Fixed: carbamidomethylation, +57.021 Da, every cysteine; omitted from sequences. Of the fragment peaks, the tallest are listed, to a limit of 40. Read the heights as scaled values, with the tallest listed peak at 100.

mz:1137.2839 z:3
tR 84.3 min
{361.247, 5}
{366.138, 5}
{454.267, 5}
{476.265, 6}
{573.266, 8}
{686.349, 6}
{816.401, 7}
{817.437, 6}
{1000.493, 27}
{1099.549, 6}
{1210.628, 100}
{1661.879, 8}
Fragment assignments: 454.27 internal-PLDK, 476.27 y(4), 573.27 b(6)-H2O, 686.35 b(7)-H2O, 816.40 y(7), 817.44 b(8), 1000.49 y(9), 1210.63 y(11), 1661.88 b(15)
Proposed peptide: SIFGDALLIDPLDKYPLSAGIPLPSPQDLMGR (weak, 60%)

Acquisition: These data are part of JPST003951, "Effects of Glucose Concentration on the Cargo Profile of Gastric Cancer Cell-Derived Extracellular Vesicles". Organism(s): Mus musculus. Experimental condition: strain: GAN-KP gastric cancer cells; material: extracellular vesicles from conditioned medium. The sample was digested using trypsin. Which instrument? Q Exactive.